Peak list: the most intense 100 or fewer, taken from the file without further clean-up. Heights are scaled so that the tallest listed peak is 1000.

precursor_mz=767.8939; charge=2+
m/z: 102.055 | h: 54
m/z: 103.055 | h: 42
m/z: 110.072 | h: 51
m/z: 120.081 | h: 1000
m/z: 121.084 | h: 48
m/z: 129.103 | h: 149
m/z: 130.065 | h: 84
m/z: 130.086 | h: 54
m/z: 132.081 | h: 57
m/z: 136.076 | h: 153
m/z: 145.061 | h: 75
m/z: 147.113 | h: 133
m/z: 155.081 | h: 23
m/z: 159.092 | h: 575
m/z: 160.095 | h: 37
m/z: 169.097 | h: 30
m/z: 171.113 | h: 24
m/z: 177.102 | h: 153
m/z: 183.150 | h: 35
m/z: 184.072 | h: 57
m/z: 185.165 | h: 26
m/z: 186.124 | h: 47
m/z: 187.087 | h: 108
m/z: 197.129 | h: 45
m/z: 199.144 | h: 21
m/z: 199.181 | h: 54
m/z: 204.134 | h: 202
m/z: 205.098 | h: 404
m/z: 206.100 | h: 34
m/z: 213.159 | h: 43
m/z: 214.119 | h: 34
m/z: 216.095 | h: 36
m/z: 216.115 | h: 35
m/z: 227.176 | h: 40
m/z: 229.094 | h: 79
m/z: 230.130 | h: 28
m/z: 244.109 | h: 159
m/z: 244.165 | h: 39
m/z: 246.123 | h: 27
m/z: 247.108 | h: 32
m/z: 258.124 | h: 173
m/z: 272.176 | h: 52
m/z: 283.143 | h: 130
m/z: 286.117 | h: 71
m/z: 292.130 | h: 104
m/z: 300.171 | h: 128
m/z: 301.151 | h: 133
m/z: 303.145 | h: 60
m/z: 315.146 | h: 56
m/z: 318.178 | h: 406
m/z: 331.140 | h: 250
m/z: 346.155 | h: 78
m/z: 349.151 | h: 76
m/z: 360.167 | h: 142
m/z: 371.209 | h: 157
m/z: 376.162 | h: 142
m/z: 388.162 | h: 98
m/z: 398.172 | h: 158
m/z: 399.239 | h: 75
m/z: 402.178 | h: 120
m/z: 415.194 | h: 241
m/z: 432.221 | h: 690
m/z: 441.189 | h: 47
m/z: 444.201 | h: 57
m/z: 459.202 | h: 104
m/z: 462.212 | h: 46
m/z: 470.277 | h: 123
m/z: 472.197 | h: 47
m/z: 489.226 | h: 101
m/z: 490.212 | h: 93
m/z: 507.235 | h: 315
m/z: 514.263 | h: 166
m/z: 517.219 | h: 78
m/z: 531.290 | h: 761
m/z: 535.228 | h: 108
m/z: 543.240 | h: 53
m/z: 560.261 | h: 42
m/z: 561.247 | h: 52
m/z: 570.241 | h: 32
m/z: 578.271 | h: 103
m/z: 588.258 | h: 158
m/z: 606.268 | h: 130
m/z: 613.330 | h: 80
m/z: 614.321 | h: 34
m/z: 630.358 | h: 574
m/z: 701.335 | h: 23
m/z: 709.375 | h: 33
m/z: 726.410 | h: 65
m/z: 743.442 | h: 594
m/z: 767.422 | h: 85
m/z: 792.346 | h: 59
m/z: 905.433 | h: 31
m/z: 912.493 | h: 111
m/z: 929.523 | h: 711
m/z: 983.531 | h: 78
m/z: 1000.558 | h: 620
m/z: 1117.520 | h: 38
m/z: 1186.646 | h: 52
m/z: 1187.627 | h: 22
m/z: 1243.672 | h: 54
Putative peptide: FGSGWAWLVVNNGK (0.99)
Modified residues: none
Bond coverage: 12 of 13
Protein's organism: Bacillus subtilis
Neutral mass: 1533.773 Da
Order taken from the database: F1-G2
Interpreted peaks: 120.081 imm(F); 121.084 imm(F) 13C; 129.103 y1-H2O; 130.086 y1-NH3; 145.061 int(GS); 147.113 y1; 159.092 imm(W); 160.095 imm(W) 13C; 177.102 a2; 185.165 int(LV-CO); 186.124 y2-H2O; 187.087 b2-H2O; 199.144 int(VV); 204.134 y2; 205.098 b2; 206.100 b2 13C; 213.159 int(LV); 214.119 int(VN); 216.115 int(GW-CO); 229.094 int(NN); 230.130 int(WA-CO); 244.109 int(GW); 258.124 int(WA); 272.176 int(WL-CO); 286.117 int(NNG); 292.130 b3; 300.171 int(WL); 301.151 y3-NH3; 315.146 int(GWA); 318.178 y3; 331.140 b4-H2O; 349.151 b4; 371.209 int(AWL); 388.162 int(GSGW); 399.239 int(WLV); 402.178 int(SGWA); 415.194 y4-NH3; 432.221 y4; 444.201 int(WAW); 470.277 int(AWLV); 507.235 a5; 514.263 y5-NH3; 517.219 b5-H2O; 531.290 y5; 535.228 b5; 578.271 a6; 588.258 b6-H2O; 606.268 b6; 613.330 y6-NH3; 630.358 y6; 726.410 y7-NH3; 743.442 y7; 792.346 b7; 905.433 b8; 912.493 y8-NH3; 929.523 y8; 983.531 y9-NH3; 1000.558 y9; 1186.646 y10

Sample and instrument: The sample comes from Bacillus subtilis subsp. subtilis str. 168. Sample details: strain: 168. Cleaved with trypsin. Instrument for these spectra: Q Exactive.